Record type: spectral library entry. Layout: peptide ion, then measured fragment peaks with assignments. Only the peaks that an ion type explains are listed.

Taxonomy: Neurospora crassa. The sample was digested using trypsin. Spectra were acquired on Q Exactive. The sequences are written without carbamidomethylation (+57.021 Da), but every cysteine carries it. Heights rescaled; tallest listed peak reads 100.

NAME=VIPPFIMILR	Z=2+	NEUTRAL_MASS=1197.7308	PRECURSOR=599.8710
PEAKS
120.081=40 (immonium F)
158.093=6 (y1-NH3)
175.119=40 (y1)
185.165=49 (a2)
213.159=12 (b2)
217.133=41 (PF-CO internal)
245.128=38 (PF internal)
288.202=6 (y2)
342.180=9 (PPF internal)
358.213=16 (PFI internal)
401.286=8 (y3)
445.269=45 (y7 2+)
455.263=7 (IPPF internal)
493.796=68 (y8 2+)
532.327=48 (y4)
586.304=9 (PPFIM internal)
645.411=65 (y5)
792.480=57 (y6)
889.531=100 (y7)
986.584=48 (y8)
//
Estimated probability: 0.99

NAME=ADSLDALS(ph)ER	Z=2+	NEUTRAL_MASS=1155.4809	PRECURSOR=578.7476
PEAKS
158.093=12 (y1-NH3)
159.077=27 (a2)
173.129=49 (SL-CO internal)
175.119=53 (y1)
187.072=46 (b2)
201.124=13 (SL internal)
256.093=31 (b3-H2O)
274.103=32 (b3)
298.140=9 (DSL-H2O internal)
304.162=9 (y2)
316.151=11 (DSL internal)
373.185=24 (y3-H3PO4)
486.269=39 (y4-H3PO4)
557.305=83 (y5-H3PO4)
672.333=100 (y6-H3PO4)
785.413=15 (y7-H3PO4)
872.452=21 (y8-H3PO4)
//
Estimated probability: 0.99

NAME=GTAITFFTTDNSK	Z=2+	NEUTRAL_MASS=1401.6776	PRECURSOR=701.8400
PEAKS
120.081=64 (immonium F)
129.102=21 (y1-H2O)
130.087=8 (y1-NH3)
141.066=33 (b2-H2O)
147.113=13 (y1)
159.076=10 (b2)
212.103=100 (b3-H2O)
215.139=20 (IT internal)
221.129=18 (TF-CO internal)
230.113=22 (b3)
234.144=11 (y2)
249.123=21 (TF internal)
295.142=9 (FF internal)
331.161=14 (y3-NH3)
348.188=25 (y3)
396.189=7 (TFF internal)
463.215=15 (y4)
564.262=25 (y5)
665.310=32 (y6)
795.353=8 (y7-NH3)
812.377=33 (y7)
959.449=22 (y8)
1060.495=28 (y9)
//
Estimated probability: 0.90